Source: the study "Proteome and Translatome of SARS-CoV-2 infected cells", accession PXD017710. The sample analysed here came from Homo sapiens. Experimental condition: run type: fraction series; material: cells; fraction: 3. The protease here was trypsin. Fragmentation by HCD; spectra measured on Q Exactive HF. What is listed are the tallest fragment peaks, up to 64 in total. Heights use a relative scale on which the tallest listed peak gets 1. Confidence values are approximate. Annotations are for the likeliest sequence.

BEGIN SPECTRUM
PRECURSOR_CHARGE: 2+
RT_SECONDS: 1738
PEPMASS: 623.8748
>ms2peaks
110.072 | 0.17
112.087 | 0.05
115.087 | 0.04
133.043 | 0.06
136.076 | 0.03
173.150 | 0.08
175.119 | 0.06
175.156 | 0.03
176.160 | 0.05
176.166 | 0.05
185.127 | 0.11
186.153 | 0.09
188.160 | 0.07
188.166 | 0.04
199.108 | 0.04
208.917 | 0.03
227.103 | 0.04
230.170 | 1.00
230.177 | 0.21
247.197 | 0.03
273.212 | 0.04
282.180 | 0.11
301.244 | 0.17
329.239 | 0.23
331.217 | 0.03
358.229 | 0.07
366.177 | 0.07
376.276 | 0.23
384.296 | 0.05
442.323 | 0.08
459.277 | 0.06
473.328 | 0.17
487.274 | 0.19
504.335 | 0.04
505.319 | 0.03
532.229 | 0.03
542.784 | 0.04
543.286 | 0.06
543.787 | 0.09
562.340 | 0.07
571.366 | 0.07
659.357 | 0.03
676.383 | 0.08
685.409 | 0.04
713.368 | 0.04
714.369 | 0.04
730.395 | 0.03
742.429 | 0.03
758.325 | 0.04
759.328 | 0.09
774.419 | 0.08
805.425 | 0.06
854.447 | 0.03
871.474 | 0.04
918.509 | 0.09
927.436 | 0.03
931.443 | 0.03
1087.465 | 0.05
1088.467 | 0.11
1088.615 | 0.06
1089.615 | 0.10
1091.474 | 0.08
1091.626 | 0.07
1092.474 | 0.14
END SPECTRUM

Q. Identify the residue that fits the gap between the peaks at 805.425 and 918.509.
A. Observed difference: 113.084. Matching residue: leucine or isoleucine (L/I). Residue mass: 113.084.

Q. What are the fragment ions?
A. y(1) +K[TMT6plex] = 376.276 | y(2) +E = 505.319 | y(3) +G = 562.340 | y(4) +N = 676.383 | y(5) +E = 805.425 | y(6) +I = 918.509 | b(1) +[TMT6plex]-V = 329.239 | b(2) +I = 442.323 | b(3) +E = 571.366 | b(4) +N = 685.409 | b(5) +G = 742.429 | b(6) +E = 871.474 | y(4)-NH3 = 659.357 | b(6)-NH3 = 854.447 | a(1) = 301.244 | whole tag = 230.170

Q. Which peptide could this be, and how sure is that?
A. [TMT6plex]-VIENGEK[TMT6plex]
Assignment confidence: 0.99

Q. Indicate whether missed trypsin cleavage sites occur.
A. The peptide contains none.

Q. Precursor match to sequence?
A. By calculation the m/z is 623.8740, which means an error of +1.3 ppm.

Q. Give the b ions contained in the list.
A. b1, b2, b3, b4, b5 and b6.